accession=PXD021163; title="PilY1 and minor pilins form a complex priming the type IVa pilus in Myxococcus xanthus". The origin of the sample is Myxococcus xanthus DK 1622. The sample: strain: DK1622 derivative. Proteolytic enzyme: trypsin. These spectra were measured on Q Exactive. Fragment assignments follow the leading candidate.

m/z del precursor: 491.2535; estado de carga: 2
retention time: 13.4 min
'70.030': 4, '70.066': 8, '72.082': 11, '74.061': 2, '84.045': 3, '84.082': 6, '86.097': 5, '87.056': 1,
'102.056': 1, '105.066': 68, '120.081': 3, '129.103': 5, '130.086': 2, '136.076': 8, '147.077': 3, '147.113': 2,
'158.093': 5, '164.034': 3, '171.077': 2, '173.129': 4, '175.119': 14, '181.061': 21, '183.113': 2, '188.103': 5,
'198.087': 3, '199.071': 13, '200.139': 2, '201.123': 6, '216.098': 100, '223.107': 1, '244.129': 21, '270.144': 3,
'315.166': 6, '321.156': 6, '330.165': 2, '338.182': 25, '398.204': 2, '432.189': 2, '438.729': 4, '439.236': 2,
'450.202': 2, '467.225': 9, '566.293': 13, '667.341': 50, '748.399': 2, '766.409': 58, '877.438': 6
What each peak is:
mz,ion
216.10,b2
766.41,y6
667.34,y5
338.18,y2
175.12,y1
566.29,y4
199.07,b2-NH3
72.08,immonium V
467.23,y3
136.08,immonium Y
877.44,y7-NH3
315.17,b3
201.12,int. VT
321.16,y2-NH3
158.09,y1-NH3
188.10,a2
173.13,int. VT-CO
438.73,y7-H2O^2
84.05,immonium E-H2O
198.09,b2-H2O
183.11,int. VT-H2O
748.40,y6-H2O
74.06,immonium T
398.20,b4-H2O
450.20,y3-NH3
330.17,int. TVE
102.06,immonium E
Top candidate: SQVTVEYR
Confidence in the match: 0.99
Modified residues: none
Formula: C42H68N12O15
Calculated monoisotopic mass: 980.4927 Da
Intensity explained: 69%
Organism: Myxococcus xanthus
Neutral mass: 980.492 Da
Residues whose order the peaks leave open: S1-Q2